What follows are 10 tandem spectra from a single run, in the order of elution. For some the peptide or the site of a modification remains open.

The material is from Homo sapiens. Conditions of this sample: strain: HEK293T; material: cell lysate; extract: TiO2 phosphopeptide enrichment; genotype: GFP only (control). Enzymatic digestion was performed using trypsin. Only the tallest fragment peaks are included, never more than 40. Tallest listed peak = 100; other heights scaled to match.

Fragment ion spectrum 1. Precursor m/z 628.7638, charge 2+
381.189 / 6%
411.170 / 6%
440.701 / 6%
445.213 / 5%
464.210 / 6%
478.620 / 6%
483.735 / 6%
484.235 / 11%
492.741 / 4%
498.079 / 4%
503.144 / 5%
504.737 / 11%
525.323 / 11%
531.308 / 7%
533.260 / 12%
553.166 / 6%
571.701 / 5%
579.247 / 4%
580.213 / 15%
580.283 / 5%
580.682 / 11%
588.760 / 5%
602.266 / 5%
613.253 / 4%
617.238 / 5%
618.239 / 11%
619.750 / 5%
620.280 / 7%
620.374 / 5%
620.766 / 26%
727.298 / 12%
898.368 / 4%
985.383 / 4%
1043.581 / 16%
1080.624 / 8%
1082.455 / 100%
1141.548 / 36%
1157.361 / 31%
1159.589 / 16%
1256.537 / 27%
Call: SSPSGNTQSS[Phospho]PK
Probability correct: 0.75
Other candidates: SSPSGNTQS[Phospho]SPK (0.10); something else (0.15)
The fragments leave the site open.
Matched peaks for the leading candidate:
mz,ion
411.170,y3
492.741,y10-98^2
613.253,b7-18
619.750,parent-18^2
727.298,y6
898.368,y8
985.383,y9
1082.455,y10

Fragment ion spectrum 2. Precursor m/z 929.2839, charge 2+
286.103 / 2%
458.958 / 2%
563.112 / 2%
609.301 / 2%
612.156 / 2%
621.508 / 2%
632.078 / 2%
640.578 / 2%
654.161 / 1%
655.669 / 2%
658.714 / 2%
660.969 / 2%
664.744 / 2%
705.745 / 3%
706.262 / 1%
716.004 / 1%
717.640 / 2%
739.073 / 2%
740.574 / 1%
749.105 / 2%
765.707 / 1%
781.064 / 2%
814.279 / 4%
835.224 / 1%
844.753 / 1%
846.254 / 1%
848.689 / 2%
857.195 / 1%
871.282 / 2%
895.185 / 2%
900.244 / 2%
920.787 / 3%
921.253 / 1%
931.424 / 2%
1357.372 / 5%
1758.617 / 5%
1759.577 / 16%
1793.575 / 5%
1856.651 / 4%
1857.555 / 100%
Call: VNGDDHHEEDM[Oxidation]DM[Oxidation]S[Phospho]D
Probability correct: 0.90
Matched peaks:
mz,ion
563.112,y4
612.156,y5-98
705.745,b12^2
920.787,parent-17^2
1357.372,y10
1857.555,parent

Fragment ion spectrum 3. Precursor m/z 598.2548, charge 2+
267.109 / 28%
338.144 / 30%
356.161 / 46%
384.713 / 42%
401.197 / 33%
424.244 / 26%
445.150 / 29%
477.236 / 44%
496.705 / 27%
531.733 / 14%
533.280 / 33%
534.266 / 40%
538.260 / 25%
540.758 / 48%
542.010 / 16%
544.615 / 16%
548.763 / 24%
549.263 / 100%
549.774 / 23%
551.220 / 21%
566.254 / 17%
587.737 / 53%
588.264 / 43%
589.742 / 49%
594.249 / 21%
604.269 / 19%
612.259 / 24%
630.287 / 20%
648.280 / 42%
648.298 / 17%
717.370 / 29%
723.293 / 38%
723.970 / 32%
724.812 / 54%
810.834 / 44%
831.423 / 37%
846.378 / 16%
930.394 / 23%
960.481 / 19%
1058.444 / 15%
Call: HEAISSQES[Phospho]K
Probability correct: 0.40
Other candidates: HEAISS[Phospho]QESK (0.35); HEAIS[Phospho]SQESK (0.10)
The fragments leave the site open.
Matched peaks for the leading candidate:
mz,ion
267.109,b2
338.144,b3
538.260,b5
549.263,parent-98^2
589.742,parent-17^2
831.423,y8-98
960.481,y9-98
1058.444,y9

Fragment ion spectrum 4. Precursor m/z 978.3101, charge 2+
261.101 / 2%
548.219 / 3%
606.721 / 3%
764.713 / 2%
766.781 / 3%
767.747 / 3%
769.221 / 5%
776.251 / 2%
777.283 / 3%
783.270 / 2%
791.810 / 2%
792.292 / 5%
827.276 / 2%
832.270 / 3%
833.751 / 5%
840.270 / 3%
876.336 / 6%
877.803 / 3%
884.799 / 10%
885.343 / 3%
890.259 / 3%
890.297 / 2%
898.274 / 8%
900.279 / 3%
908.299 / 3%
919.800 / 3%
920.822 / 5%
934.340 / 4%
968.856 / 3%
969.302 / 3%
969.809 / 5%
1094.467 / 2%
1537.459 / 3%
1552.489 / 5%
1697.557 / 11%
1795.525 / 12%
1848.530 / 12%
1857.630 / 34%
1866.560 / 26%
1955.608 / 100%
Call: QYHES[Phospho]EEES[Phospho]EEEEAA
Probability correct: 0.80
Other candidates: QY[Phospho]HESEEES[Phospho]EEEEAA (0.05); QY[Phospho]HES[Phospho]EEESEEEEAA (0.05)
The fragments leave the site open.
Matched peaks for the leading candidate:
mz,ion
548.219,y5
769.221,b11^2
833.751,b12^2
884.799,b14-98^2
885.343,b7-98
898.274,b13^2
969.302,parent-18^2
969.809,parent-17^2
1537.459,b11
1697.557,b13-98
1795.525,b13
1848.530,b14-18
1866.560,b14
1955.608,parent

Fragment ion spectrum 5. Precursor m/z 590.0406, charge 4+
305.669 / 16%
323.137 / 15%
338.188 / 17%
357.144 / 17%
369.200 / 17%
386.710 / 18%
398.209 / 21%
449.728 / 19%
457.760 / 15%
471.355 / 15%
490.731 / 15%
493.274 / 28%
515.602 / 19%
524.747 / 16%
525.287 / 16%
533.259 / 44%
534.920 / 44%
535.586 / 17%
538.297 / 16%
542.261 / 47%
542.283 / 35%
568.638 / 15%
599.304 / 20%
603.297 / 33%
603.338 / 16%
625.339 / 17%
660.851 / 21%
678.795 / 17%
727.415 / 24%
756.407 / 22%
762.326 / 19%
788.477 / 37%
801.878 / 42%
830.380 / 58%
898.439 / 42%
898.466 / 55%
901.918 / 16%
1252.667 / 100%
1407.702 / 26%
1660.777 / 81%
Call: TKPTQAAGPSS[Phospho]PQKPPTPEETK
Probability correct: 0.75
Other candidates: TKPTQAAGPS[Phospho]SPQKPPTPEETK (0.05); something else (0.20)
The fragments leave the site open.
Matched peaks for the leading candidate:
mz,ion
305.669,b6-17^2
369.200,b8-18^2
449.728,y8^2
534.920,y14^3
538.297,b5-18
603.297,y5
660.851,y12-98^2
801.878,y14^2
830.380,y15^2
898.439,y8
1407.702,y13-98

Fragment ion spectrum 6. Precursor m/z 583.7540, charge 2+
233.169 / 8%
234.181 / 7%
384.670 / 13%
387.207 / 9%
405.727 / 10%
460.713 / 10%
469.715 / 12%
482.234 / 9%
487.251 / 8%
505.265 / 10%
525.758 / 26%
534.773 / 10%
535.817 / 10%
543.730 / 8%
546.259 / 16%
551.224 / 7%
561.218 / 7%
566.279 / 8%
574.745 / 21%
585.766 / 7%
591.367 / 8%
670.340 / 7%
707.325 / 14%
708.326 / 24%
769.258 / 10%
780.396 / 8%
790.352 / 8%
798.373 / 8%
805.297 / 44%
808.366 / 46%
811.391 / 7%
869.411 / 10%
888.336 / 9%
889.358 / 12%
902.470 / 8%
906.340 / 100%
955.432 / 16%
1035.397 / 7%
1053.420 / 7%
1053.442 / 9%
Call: LFTSDS[Phospho]STTK
Probability correct: 0.30
Other candidates: LFTSDSS[Phospho]TTK (0.25); LFTSDSSTT[Phospho]K (0.15); LFTSDSST[Phospho]TK (0.15); something else (0.15)
The fragments leave the site open.
Matched peaks for the leading candidate:
mz,ion
233.169,a2
505.265,y5-98
534.773,parent-98^2
546.259,b5-18
574.745,parent-18^2
707.325,y7-98
805.297,y7
808.366,y8-98
888.336,y8-18
906.340,y8
955.432,y9-98
1035.397,y9-18
1053.420,y9

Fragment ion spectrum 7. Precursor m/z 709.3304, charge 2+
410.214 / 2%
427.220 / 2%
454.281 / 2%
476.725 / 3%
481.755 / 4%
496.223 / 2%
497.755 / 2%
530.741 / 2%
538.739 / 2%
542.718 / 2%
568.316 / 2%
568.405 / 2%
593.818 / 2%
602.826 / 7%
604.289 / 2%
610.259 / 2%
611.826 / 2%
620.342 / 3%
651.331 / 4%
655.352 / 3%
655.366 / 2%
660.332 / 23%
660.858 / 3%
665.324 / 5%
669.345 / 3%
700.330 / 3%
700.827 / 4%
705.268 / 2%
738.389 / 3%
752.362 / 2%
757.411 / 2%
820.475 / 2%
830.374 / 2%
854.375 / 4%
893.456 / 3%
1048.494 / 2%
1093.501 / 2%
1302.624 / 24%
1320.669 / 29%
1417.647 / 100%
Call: DPLTHTSNS[Phospho]LPR
Probability correct: 0.98
Matched peaks:
mz,ion
427.220,b4
454.281,y4-98
496.223,y8^2
497.755,y9-98^2
568.316,y5-98
602.826,y11-98^2
655.352,y6-98
660.332,parent-98^2
665.324,b6
700.330,parent-18^2
700.827,parent-18^2 13C
752.362,b7
854.375,y7
893.456,y8-98
1048.494,b10-98
1302.624,y11
1417.647,parent

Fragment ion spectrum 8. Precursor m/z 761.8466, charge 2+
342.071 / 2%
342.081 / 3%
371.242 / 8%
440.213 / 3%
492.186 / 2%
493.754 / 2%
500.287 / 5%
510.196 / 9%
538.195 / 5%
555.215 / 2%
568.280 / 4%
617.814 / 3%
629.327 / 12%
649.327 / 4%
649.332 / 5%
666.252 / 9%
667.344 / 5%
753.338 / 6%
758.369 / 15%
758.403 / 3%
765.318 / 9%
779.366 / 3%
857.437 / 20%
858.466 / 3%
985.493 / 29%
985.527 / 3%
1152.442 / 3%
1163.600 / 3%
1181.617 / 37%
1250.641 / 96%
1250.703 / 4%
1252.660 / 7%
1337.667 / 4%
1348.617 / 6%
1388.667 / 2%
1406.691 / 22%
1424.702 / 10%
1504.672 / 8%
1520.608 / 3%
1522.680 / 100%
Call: SSS[Phospho]PVQVEEEPVR
Probability correct: 0.90
Matched peaks:
mz,ion
342.071,b3
371.242,y3
440.213,b5-98
492.186,internal S[Phospho]PVQ
500.287,y4
510.196,a5
538.195,b5
568.280,b6-98
629.327,y5
666.252,b6
667.344,b7-98
753.338,parent-17^2
758.369,y6
765.318,b7
857.437,y7
985.493,y8
1152.442,b10
1163.600,y10-18
1181.617,y10
1250.641,y11-98
1337.667,y12-98
1348.617,y11
1522.680,parent

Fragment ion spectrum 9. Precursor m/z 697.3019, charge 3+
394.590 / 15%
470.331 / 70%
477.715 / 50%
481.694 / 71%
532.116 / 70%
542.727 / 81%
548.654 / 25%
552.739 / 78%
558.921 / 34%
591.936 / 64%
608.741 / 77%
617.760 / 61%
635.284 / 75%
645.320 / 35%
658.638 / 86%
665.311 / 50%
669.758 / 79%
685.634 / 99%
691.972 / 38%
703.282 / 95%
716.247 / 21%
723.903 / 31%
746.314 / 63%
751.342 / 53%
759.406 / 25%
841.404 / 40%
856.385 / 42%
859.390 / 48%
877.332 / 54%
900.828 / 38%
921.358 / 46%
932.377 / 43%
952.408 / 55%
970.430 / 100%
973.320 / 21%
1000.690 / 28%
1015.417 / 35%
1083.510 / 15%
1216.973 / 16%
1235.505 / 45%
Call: STPSHGS[Phospho]VSSLNSTGSLS[Phospho]PK
Probability correct: 0.10
Other candidates: S[Phospho]TPSHGSVSSLNSTGSLS[Phospho]PK (0.10); ST[Phospho]PSHGSVSSLNSTGSLS[Phospho]PK (0.10); STPS[Phospho]HGSVSSLNSTGSLS[Phospho]PK (0.05); something else (0.65)
The fragments leave the site open.
Matched peaks for the leading candidate:
mz,ion
617.760,b12^2
703.282,b14-17^2
716.247,b7-18
751.342,y7-18
856.385,y8
952.408,y9-18
970.430,y9
1083.510,y10

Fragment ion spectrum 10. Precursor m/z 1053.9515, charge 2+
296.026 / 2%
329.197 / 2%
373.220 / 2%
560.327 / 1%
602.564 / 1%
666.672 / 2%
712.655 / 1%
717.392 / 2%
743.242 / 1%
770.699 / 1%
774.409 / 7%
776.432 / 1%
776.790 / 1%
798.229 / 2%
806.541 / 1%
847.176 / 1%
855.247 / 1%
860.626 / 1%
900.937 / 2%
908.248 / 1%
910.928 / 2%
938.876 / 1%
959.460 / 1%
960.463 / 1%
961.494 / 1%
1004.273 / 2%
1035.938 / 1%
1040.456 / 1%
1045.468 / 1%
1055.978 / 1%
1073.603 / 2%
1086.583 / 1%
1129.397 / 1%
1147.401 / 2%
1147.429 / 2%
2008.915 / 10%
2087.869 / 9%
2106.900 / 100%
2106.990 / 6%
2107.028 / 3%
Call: TSSTC[Carbamidomethyl]SNES[Phospho]LSVGGTSVTPR
Probability correct: 0.30
Other candidates: TSSTC[Carbamidomethyl]S[Phospho]NESLSVGGTSVTPR (0.20); TSST[Phospho]C[Carbamidomethyl]SNESLSVGGTSVTPR (0.15); TSS[Phospho]TC[Carbamidomethyl]SNESLSVGGTSVTPR (0.15); something else (0.20)
The fragments leave the site open.
Matched peaks for the leading candidate:
mz,ion
373.220,y3
717.392,y7
774.409,y8
910.928,y18-98^2
1073.603,y11
1129.397,b10-18
1147.401,b10
2106.900,parent